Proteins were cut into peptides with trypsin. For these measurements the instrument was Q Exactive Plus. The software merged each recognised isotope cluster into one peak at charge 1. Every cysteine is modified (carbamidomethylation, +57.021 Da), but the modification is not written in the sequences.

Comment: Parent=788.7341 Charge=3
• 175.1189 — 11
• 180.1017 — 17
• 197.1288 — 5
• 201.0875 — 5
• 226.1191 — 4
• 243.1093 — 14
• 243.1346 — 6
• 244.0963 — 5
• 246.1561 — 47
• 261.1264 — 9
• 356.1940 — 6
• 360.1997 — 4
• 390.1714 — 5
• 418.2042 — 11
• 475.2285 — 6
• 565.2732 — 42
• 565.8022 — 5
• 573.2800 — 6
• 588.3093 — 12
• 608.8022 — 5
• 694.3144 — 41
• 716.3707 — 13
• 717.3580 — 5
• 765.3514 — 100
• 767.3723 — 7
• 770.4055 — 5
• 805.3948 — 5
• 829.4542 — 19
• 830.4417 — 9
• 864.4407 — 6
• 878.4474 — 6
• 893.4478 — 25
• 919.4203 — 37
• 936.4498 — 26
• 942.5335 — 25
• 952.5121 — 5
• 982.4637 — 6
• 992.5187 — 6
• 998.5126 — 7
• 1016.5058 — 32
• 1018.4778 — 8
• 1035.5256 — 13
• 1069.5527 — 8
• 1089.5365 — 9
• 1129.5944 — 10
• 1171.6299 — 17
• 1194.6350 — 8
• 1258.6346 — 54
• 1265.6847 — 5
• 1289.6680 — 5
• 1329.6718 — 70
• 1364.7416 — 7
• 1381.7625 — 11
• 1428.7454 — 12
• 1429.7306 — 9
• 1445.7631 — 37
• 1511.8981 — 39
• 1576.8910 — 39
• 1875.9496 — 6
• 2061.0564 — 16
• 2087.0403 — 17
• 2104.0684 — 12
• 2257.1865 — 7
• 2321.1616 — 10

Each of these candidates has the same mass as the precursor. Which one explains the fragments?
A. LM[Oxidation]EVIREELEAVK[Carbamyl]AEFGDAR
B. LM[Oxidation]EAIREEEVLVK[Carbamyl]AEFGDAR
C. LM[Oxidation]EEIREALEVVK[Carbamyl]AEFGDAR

Option A. In terms of matched b and y ions, the counts are 17 for A, 15 for B and 13 for C.

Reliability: fairly confident
Peak identities:
m/z 765.3514: y7+
m/z 1329.6718: b11+
m/z 1258.6346: b10+
m/z 246.1561: y2+
m/z 565.2732: y5+
m/z 694.3144: y6+
m/z 919.4203: y8-NH3+
m/z 1016.5058: b8+
m/z 936.4498: y8+
m/z 2087.0403: y18-NH3+
m/z 1035.5256: y9+
m/z 1428.7454: b12+
m/z 2104.0684: y18+
m/z 175.1189: y1+
m/z 418.2042: y4+
m/z 1129.5944: b9+
m/z 261.1264: b2+
m/z 1089.5365: y10-NH3+
m/z 1194.6350: b10-CH4SO+
m/z 1364.7416: b12-CH4SO+
m/z 1875.9496: y16+
m/z 243.1346: int EL
m/z 390.1714: b3+
m/z 201.0875: int EA
m/z 952.5121: b8-CH4SO+
m/z 197.1288: b2-CH4SO+